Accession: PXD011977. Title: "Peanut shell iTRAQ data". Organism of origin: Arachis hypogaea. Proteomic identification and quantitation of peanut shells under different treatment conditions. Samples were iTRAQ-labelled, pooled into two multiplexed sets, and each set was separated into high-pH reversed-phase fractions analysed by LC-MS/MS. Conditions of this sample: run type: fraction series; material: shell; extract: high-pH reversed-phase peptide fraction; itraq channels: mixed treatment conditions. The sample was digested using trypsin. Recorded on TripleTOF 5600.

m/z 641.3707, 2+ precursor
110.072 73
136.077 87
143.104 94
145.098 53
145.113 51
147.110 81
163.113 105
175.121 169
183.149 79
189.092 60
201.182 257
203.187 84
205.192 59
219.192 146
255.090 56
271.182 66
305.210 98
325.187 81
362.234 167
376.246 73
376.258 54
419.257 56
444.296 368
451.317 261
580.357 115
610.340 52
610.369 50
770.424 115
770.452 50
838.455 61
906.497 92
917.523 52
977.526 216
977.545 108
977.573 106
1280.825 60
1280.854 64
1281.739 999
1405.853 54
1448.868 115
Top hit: (itraq8)-AAYLDGVIR [very high]
Precursor error: -9.9 ppm
Explained intensity: 41%
Cleavages seen: 4 of 8
Precursor neutral mass: 1280.727 Da
What each peak is:
1281.739,prec
444.296,y(4)
175.121,y(1)
305.210,tag ion
906.497,y(8)
136.077,imm(Y)
376.246,b(1)
271.182,y(2)-17
838.455,b(5)
610.340,b(3)